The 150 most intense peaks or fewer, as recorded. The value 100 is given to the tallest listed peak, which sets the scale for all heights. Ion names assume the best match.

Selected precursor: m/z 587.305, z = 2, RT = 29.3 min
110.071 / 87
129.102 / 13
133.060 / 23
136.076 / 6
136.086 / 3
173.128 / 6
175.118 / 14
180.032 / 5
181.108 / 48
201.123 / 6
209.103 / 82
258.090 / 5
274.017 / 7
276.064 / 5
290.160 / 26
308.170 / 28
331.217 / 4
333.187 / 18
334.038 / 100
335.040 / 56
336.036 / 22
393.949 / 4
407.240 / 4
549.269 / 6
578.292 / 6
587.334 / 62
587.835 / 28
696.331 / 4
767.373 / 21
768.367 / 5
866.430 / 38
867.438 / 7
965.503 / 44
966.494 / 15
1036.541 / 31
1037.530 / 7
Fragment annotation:
y1+ 175.118
y3+ 333.187
y6+ 696.331
y7+ 767.373
y8+ 866.430
y9+ 965.503
y10+ 1036.541
b2+ 209.103
b3+ 308.170
b4+ 407.240
b3-H2O+ 290.160
a2+ 181.108
prec-H2O++ 578.292
imm. H 110.071
y8+ isotope 867.438
Rank 1: HAVVAFTDSAR (confidence 99%)
Modifications: none
Elemental formula: C51H80N16O16
Share of listed intensity explained: 54%
Backbone bonds with an ion: 7 of 10
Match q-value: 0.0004
Neutral mass: 1172.595 Da

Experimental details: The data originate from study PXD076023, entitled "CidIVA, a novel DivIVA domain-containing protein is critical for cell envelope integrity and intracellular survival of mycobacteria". Conditions of this sample: organism: Mycobacterium smegmatis; material: cell lysate immunoprecipitate; treatment: anti-FLAG pull-down; time: 12 h growth. Proteins were digested with trypsin. The measurements used orbitrap as the mass spectrometer and HCD for fragmentation.